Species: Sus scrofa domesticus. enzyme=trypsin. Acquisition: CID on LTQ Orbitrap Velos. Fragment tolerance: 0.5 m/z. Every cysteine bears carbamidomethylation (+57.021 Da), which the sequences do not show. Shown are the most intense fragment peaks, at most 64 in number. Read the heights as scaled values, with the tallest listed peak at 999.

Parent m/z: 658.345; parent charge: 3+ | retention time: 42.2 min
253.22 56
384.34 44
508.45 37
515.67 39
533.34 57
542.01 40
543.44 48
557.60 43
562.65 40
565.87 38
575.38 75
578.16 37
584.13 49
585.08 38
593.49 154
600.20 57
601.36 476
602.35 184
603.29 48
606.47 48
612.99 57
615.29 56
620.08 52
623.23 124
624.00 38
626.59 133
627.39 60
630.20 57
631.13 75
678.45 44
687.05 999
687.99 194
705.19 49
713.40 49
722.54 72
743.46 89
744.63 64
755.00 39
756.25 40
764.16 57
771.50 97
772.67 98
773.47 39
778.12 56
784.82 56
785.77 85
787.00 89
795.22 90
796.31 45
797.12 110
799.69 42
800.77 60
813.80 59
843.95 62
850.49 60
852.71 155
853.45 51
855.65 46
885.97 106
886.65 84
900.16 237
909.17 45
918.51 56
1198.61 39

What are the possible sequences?
  LRDTDGLPRVQFSSPER (secure)

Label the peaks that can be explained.
575.38	y5
722.54	y6
687.05	y12++
795.22	y14++
852.71	y15++
601.36	b5
771.50	b7
626.59	b11++
787.00	b14++
900.16	b16++
253.22	b2-NH3
743.46	b13++ or a7
602.35	b5 iso1

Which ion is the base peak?
That peak, m/z 687.05, is y12++: the last 12 residues (GLPRVQFSSPER), charge 2+.

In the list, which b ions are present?
b5, b7, b11, b14 and b16.